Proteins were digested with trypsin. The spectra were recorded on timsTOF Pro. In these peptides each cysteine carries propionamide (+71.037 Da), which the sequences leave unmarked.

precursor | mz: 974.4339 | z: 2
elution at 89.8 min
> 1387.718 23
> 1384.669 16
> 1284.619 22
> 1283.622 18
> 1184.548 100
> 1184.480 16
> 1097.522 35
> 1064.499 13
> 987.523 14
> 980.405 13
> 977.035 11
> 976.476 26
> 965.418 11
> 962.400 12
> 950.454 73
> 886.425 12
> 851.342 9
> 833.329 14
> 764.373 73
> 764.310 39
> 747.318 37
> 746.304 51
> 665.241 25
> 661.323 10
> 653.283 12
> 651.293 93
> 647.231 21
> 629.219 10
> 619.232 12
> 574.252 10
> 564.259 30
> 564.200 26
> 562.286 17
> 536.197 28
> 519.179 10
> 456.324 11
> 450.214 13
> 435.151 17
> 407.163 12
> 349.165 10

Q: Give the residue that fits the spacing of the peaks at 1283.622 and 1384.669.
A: A residue mass of 101.048, that of threonine (T), matches the observed gap of 101.047.

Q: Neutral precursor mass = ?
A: Result 1946.853 Da; calc: (m/z − 1.00728) × 2.

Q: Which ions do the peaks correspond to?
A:
m/z 349.165: y2+
m/z 450.214: y3+
m/z 564.259: y4+
m/z 651.293: y5+
m/z 764.373: y6+
m/z 950.454: y7+
m/z 1097.522: y8+
m/z 1184.548: y9+
m/z 1283.622: y10+
m/z 1384.669: y11+
m/z 435.151: b4+
m/z 564.200: b5+
m/z 665.241: b6+
m/z 764.310: b7+
m/z 851.342: b8+
m/z 1184.480: b10+
m/z 647.231: b6-H2O+
m/z 746.304: b7-H2O+
m/z 833.329: b8-H2O+
m/z 980.405: b9-H2O+
m/z 536.197: a5+
m/z 965.418: p-H2O++
m/z 1284.619: y10+ 13C

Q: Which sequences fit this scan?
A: GDDFETVSFWLSNTCR 0.99